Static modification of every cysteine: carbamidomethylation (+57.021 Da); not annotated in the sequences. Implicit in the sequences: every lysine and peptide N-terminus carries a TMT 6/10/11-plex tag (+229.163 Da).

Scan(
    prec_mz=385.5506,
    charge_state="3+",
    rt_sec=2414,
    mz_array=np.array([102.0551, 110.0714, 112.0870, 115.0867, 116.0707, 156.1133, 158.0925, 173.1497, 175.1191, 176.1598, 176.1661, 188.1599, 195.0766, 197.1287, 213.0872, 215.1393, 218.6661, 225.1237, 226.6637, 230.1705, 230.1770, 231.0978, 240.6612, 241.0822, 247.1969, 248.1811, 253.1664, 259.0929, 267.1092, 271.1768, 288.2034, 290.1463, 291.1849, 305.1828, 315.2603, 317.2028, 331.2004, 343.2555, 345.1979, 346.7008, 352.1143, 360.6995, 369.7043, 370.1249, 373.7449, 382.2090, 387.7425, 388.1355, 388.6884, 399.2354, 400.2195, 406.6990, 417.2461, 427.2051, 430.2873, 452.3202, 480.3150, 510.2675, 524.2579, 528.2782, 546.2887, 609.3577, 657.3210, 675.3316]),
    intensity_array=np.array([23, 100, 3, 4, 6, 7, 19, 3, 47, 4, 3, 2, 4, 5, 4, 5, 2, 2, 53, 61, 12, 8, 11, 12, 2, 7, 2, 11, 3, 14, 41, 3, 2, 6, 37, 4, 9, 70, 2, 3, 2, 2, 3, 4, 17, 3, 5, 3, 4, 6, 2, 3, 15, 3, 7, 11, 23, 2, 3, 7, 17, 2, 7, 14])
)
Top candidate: LHEEELR (99%)
Modified residues: only the fixed ones; Molecular formula: C47[13C]4H84N13[15N]O16; Share of listed intensity explained: 75%; Backbone bonds with an ion: 6 of 6; Protein's organism: Homo sapiens
Identified fragments: imm H (110.07), b_1 (343.26), intact tag (230.17), y_1 (175.12), y_2 (288.20), a_1 (315.26), b_2 (480.32), imm E (102.06), y_1-17 (158.09), y_4 (546.29), y_3 (417.25), y_2-17 (271.18), y_5 (675.33), internal EE-18 (241.08), b_2^2 (240.66), internal EE (259.09), a_2 (452.32), internal EE-28 (231.10), y_4-18 (528.28), y_5-18 (657.32), b_3^2 (305.18), y_3-18 (399.24), internal EEE-18 (370.12), internal EEE (388.14), imm R-17 (112.09), y_6^2 (406.70), b_4^2 (369.70), internal HE (267.11), b_3 (609.36), y_3-17 (400.22), b_4-18^2 (360.70)

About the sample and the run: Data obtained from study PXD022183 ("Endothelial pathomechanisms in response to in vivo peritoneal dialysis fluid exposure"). Species of origin: Homo sapiens. enzyme=trypsin. Spectra from Q Exactive, fragmentation method HCD.